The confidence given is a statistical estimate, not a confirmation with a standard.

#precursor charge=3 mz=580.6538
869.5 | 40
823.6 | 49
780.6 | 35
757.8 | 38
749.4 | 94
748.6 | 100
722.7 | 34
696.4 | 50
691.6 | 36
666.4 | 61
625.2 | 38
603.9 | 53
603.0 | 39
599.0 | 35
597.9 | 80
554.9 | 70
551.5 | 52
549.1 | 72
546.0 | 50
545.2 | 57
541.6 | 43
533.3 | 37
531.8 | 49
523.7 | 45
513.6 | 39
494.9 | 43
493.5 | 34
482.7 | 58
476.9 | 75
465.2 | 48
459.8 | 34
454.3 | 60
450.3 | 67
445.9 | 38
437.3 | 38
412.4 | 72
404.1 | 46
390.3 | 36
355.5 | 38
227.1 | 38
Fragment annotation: nothing assigned
Putative peptide: none found
Measured neutral mass: 1738.940 Da

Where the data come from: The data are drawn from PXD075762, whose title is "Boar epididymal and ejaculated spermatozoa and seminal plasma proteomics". The sample was prepared from Sus scrofa domesticus. Recorded for this sample: strain: Pietrain; material: ejaculated spermatozoa; health: mature fertile; fraction: gel band 3; extract: SDS extraction, SDS-PAGE in-gel tryptic digest. The proteins underwent trypsin digestion. The spectra come from LTQ Orbitrap Velos, and fragmentation was by CID. Fragment masses are of low resolution, good to about 0.5 m/z.